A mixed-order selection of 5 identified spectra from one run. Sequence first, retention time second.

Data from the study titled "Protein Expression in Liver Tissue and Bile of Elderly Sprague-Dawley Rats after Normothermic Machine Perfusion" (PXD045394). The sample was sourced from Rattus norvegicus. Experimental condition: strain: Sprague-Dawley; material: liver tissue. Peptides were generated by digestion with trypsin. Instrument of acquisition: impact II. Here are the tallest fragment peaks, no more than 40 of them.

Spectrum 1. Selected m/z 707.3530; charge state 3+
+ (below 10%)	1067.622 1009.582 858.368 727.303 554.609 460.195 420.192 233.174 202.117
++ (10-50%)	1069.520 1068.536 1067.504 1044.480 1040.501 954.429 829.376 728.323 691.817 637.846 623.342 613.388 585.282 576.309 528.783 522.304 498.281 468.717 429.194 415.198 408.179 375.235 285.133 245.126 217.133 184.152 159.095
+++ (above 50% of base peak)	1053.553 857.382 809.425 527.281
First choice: FHITNDEPIPFWTFLSR (99%)
Fragment assignments: 245.126 (y2-NH3); 285.133 (b2); 375.235 (y3); 420.192 (b7-H2O++); 429.194 (b7++); 468.717 (b8-H2O++); 522.304 (y4); 527.281 (y8++); 623.342 (y5); 728.323 (b6); 809.425 (y6); 857.382 (b7); 954.429 (b8); 1053.553 (y8); 1067.504 (b9)
tR = 94.8 min

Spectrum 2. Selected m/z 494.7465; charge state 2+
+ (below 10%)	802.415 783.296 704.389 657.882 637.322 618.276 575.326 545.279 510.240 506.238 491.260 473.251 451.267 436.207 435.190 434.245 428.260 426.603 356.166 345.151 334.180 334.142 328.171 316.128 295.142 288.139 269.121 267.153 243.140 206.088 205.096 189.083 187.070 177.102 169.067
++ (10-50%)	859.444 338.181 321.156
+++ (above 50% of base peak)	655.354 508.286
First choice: EGFFGLYR (99%)
Fragment assignments: 177.102 (internal GF-CO); 187.070 (b2); 205.096 (internal GF); 295.142 (internal FF); 316.128 (b3-H2O); 321.156 (y2-NH3); 334.142 (b3); 338.181 (y2); 451.267 (y3); 491.260 (y4-NH3); 508.286 (y4); 655.354 (y5); 802.415 (y6); 859.444 (y7)
tR = 64.0 min

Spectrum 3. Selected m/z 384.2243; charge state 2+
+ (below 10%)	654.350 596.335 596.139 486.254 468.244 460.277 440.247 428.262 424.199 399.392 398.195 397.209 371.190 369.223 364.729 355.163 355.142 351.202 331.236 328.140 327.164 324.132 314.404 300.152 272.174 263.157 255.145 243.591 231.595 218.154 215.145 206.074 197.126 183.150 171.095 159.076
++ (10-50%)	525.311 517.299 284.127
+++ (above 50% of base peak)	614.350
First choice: IEPGVPR (98%)
Fragment assignments: 255.145 (y2-NH3); 263.157 (y5++); 272.174 (y2); 351.202 (internal PGVP); 397.209 (b4); 428.262 (y4); 525.311 (y5); 654.350 (y6)
tR = 22.6 min

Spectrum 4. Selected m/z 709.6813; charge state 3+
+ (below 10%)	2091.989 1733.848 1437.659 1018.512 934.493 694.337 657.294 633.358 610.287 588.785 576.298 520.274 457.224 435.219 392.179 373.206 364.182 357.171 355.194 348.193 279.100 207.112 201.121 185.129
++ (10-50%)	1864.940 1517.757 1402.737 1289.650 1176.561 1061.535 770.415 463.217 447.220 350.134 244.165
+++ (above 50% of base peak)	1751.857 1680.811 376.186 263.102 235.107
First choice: DFLAYDILDQYHIFEPK (99%)
Fragment assignments: 185.129 (internal LA); 235.107 (a2); 244.165 (y2); 263.102 (b2); 348.193 (a3); 350.134 (internal AYD); 355.194 (y3-H2O); 373.206 (y3); 376.186 (b3); 392.179 (internal YDI); 447.220 (b4); 457.224 (internal DILD); 463.217 (internal LAYD); 520.274 (y4); 588.785 (y9++); 610.287 (b5); 633.358 (y5); 770.415 (y6); 1061.535 (y8); 1176.561 (y9); 1289.650 (y10); 1402.737 (y11); 1517.757 (y12); 1680.811 (y13); 1733.848 (y14-H2O); 1751.857 (y14); 1864.940 (y15)
tR = 98.6 min

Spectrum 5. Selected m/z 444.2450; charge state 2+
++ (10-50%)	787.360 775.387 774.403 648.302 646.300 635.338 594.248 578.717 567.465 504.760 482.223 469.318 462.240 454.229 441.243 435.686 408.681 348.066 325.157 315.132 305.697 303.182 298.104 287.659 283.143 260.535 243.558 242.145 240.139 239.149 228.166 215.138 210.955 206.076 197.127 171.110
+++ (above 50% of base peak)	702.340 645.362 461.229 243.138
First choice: LEALGQEK (95%)
Fragment assignments: 215.138 (a2); 243.138 (b2); 287.659 (y5++); 315.132 (internal GQE); 461.229 (y4); 645.362 (y6); 774.403 (y7)
tR = 19.9 min